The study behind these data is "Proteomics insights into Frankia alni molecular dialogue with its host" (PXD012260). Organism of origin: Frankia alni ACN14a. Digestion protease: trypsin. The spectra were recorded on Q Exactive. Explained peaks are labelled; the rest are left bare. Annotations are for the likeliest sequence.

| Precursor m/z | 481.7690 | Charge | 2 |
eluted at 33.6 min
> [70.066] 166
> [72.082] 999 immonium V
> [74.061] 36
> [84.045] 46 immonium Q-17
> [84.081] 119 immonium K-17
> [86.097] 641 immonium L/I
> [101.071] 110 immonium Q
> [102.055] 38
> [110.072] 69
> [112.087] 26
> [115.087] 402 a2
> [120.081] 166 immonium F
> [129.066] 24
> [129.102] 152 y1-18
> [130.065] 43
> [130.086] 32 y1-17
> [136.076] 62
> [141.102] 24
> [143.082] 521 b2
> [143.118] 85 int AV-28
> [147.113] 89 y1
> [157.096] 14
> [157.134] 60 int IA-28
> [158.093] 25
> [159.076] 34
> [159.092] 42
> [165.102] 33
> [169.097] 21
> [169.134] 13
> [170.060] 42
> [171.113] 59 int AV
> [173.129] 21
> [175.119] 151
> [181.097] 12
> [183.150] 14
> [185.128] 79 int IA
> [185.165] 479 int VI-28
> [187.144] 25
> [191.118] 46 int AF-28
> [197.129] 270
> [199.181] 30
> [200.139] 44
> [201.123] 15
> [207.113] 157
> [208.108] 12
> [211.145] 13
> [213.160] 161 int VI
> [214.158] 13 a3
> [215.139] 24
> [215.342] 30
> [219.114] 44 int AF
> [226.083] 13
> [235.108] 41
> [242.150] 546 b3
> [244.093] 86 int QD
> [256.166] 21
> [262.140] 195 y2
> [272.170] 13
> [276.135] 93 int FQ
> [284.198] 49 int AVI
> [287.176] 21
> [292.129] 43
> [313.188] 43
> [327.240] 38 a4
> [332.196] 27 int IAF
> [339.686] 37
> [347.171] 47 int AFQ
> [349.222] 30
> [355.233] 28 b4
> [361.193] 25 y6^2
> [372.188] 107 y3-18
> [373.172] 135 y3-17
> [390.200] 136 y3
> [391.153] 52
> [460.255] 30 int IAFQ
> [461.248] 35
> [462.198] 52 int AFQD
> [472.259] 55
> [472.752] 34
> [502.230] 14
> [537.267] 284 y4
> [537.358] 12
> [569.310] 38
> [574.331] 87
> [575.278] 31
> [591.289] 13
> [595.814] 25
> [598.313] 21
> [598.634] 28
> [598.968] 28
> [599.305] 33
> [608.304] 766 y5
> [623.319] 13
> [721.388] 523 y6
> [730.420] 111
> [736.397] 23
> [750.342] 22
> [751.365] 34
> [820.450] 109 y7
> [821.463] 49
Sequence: AAVIAFQDK - 99%
Modified residues: none | Chemical formula: C44H71N11O13 | Monoisotopic mass: 961.5233 Da | Mass error: +0.2 ppm | Organism: Frankia alni | Observed mass: 961.523 Da
Probably mixed in: SFGVIQTGR (2+), giving y1 at 175.119, b2 at 235.108, b3 at 292.129, y4 at 461.248, y5 at 574.331, y7 at 730.420